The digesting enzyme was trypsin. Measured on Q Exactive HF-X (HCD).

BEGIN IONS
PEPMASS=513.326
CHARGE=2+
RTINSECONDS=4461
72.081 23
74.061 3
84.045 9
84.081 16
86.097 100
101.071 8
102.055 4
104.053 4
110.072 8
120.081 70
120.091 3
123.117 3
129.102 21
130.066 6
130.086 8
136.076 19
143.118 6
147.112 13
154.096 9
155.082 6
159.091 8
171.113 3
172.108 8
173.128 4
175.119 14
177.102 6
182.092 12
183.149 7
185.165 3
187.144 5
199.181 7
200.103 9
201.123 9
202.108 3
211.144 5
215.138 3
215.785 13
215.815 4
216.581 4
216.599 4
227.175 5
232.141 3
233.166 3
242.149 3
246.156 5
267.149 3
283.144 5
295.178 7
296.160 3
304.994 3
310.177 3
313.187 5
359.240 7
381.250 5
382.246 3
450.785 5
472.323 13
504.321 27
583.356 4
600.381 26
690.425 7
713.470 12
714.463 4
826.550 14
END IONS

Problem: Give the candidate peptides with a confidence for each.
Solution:
1. QALIQLLAR (prob. 99%)

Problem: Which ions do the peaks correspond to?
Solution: imm L/I = 86.097 | prec-H2O 2+ = 504.321 | y5 = 600.381 | y7 = 826.550 | y1 = 175.119 | y4 = 472.323 | y6 = 713.470 | b2-H2O = 182.092 | b2 = 200.103 | imm Q-NH3 = 84.045 | a1 = 101.071 | a2 = 172.108 | y3 = 359.240 | internal LI-CO = 199.181 | b3-H2O = 295.178 | y2 = 246.156 | internal LI = 227.175 | b3 = 313.187 | y5-NH3 = 583.356 | internal IQ = 242.149 | b3-NH3 = 296.160

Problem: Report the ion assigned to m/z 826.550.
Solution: The identity of the m/z 826.550 peak is y7: the last 7 residues (LIQLLAR), charge 1+.

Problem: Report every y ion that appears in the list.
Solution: y1, y2, y3, y4, y5, y6 and y7.

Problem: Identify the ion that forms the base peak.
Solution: Identity of m/z 86.097: imm L/I - the immonium ion of leucine or isoleucine.